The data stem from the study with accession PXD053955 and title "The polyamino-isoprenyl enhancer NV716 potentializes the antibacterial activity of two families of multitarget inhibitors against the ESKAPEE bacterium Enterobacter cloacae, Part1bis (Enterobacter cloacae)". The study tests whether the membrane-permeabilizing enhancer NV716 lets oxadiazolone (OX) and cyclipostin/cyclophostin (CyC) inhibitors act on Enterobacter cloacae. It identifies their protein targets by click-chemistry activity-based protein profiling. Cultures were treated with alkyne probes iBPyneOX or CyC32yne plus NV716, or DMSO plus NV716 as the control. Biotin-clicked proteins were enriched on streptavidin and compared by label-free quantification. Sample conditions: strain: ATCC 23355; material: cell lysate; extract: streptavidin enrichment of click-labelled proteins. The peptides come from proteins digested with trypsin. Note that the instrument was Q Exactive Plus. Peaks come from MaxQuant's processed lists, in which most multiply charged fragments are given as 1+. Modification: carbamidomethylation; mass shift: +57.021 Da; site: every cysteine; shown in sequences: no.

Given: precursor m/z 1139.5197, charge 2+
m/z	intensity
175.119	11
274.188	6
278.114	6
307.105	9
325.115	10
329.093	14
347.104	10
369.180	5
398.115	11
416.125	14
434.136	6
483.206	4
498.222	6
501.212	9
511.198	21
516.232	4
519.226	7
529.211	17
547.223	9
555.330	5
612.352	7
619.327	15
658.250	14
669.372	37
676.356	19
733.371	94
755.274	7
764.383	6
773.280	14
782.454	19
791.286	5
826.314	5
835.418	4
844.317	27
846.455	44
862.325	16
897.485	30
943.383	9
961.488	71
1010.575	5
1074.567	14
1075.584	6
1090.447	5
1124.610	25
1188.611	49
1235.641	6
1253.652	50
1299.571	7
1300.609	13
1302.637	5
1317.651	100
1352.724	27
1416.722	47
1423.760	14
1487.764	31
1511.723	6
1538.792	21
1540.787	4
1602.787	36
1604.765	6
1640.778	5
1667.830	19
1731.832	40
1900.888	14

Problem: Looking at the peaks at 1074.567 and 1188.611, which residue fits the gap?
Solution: The residue matching the gap of 114.044 is asparagine (N), residue mass 114.043.

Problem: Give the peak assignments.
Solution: 175.119 is y1 +R, 274.188 is y2 +V, 619.327 is y5 +PTM(ox), 676.356 is y6 +G, 733.371 is y7 +G, 846.455 is y8 +I, 961.488 is y9 +D, 1074.567 is y10 +I, 1188.611 is y11 +N, 1317.651 is y12 +E, 1416.722 is y13 +V, 1487.764 is y14 +A, 1602.787 is y15 +D, 1731.832 is y16 +E, 347.104 is b3 +EGC, 434.136 is b4 +S, 547.223 is b5 +L, 791.286 is b7 +ED, 862.325 is b8 +A, 1090.447 is b10 +VE, 555.330 is y5-CH4SO, 612.352 is y6-CH4SO, 669.372 is y7-CH4SO, 782.454 is y8-CH4SO, 897.485 is y9-CH4SO, 1010.575 is y10-CH4SO, 1124.610 is y11-CH4SO, 1253.652 is y12-CH4SO, 1352.724 is y13-CH4SO, 1423.760 is y14-CH4SO, 1538.792 is y15-CH4SO, 1667.830 is y16-CH4SO, 329.093 is b3-H2O, 416.125 is b4-H2O, 529.211 is b5-H2O, 658.250 is b6-H2O, 773.280 is b7-H2O, 844.317 is b8-H2O, 943.383 is b9-H2O, 1299.571 is b12-H2O, 519.226 is a5

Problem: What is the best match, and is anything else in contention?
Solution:
- EGCSLEDAVENIDIGGPTM(ox)VR | 0.99

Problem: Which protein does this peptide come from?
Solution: Bifunctional purine biosynthesis protein PurH (purH, A0AB37VE19), residues 115 to 135; it is shared, with other genes numbering 1.

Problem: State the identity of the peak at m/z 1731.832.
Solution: m/z 1731.832 = y16; the last 16 residues (EDAVENIDIGGPTMVR), charge 1+.